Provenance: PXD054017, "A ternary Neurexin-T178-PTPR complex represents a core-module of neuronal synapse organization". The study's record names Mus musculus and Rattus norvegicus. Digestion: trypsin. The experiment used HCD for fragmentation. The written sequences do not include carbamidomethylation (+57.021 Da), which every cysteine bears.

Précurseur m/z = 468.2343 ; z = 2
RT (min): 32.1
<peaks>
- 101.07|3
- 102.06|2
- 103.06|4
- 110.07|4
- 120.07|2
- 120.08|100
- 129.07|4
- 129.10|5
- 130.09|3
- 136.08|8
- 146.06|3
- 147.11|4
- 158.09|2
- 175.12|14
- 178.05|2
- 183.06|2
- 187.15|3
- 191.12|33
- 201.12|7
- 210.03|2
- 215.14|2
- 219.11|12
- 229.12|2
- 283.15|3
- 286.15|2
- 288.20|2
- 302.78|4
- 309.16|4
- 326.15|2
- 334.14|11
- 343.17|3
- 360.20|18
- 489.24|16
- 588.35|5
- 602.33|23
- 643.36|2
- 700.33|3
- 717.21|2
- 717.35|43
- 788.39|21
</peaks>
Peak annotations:
120.08 → immonium F
717.35 → y6+
191.12 → a2+
602.33 → y5+
788.39 → y7+
360.20 → y3+
489.24 → y4+
175.12 → y1+
219.11 → b2+
334.14 → b3+
201.12 → int. DL-CO
700.33 → y6-NH3+
343.17 → y3-NH3+
101.07 → immonium Q
158.09 → y1-NH3+
286.15 → y2-NH3+
102.06 → immonium E
229.12 → int. DL
Putative peptide: FADLEGQR
ID confidence: very high, 99%
Modified residues: none; Precursor error: +3.4 ppm; Matched intensity: 81%; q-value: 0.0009; Measured neutral mass: 934.454 Da; Order not shown by the fragments: G6-Q7